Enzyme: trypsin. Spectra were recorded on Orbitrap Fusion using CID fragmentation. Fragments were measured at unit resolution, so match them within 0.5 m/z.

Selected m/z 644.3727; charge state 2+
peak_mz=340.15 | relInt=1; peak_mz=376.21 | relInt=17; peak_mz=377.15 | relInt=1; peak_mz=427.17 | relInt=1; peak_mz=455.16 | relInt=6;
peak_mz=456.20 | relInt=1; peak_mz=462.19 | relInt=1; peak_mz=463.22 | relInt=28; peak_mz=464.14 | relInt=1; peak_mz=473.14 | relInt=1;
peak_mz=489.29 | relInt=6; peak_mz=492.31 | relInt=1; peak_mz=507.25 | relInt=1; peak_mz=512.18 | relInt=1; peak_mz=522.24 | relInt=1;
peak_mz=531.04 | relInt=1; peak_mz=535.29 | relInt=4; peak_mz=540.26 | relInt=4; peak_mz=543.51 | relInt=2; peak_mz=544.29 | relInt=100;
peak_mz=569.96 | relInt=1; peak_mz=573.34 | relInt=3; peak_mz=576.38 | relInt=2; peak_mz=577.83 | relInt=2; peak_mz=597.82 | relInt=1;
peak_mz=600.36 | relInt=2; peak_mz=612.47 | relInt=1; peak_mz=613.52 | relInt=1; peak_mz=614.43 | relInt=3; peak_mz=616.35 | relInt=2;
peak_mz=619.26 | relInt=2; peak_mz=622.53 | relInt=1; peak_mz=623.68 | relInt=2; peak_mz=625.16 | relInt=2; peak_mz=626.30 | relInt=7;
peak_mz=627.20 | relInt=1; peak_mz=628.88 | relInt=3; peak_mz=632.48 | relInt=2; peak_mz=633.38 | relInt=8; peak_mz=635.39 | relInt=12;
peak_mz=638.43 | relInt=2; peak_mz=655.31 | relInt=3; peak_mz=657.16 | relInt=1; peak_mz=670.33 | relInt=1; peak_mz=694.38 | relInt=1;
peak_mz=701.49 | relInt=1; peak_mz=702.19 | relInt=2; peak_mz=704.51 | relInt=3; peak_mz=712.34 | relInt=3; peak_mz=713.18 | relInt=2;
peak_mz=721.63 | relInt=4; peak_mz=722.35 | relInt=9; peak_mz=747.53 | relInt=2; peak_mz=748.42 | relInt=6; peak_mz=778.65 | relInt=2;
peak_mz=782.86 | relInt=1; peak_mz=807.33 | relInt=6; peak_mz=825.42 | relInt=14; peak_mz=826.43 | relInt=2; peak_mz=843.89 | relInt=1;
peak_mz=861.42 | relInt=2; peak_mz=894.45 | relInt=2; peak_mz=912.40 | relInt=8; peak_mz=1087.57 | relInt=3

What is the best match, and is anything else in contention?
SLPEIDGLSK(tmt) 0.99

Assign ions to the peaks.
544.29: y8++, 463.22: y2, 376.21: y1, 825.42: b8, 635.39: precursor-H2O++, 912.40: b9, 633.38: y4, 807.33: b8-H2O, 748.42: y5, 535.29: y8-H2O++, 540.26: b5, 1087.57: y8, 712.34: b7, 655.31: b6, 894.45: b9-H2O, 861.42: y6, 576.38: y3, 826.43: b8 isotope, 713.18: b7 isotope, 464.14: y2 isotope, 377.15: y1 isotope

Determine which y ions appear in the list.
y1, y2, y3, y4, y5, y6 and y8.

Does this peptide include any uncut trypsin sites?
The peptide contains none.